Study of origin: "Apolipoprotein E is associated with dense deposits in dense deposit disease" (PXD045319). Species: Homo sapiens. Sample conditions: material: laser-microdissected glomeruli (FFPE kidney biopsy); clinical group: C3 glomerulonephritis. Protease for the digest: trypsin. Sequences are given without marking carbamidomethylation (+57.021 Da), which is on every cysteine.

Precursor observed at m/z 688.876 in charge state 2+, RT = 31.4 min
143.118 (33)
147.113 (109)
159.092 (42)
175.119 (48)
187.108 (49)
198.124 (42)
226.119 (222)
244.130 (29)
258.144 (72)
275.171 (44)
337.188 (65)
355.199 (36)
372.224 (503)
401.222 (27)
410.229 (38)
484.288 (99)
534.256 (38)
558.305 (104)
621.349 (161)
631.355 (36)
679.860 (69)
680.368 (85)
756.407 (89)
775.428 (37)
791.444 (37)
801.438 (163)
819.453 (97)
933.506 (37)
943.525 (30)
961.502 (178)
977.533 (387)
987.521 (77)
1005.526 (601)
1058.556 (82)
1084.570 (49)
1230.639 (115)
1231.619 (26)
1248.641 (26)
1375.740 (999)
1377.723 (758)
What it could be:
1. DVLRHPTWPQK: confident
Modified residues: none
Elemental formula: C63H97N19O16
Share of listed intensity explained: 58%
Backbone bonds with an ion: 7 of 10
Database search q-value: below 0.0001
Residues whose order the peaks leave open: V2-R4, P6-T7
Identified fragments: 1005.526 b8+, 372.224 y3+, 977.533 a8+, 226.119 int(PQ), 801.438 b7-H2O+, 621.349 b5+, 1230.639 b10+, 147.113 y1+, 558.305 y4+, 484.288 b4+, 819.453 b7+, 756.407 y6+, 680.368 precursor-NH3++, 987.521 b8-H2O+, 258.144 y2-NH3+, 679.860 precursor-H2O++, 187.108 a2+, 1084.570 b9-H2O+, 275.171 y2+, 198.124 int(PQ-CO), 159.092 immonium W, 410.229 b7++, 631.355 y10++, 355.199 y3-NH3+, 401.222 b7-H2O++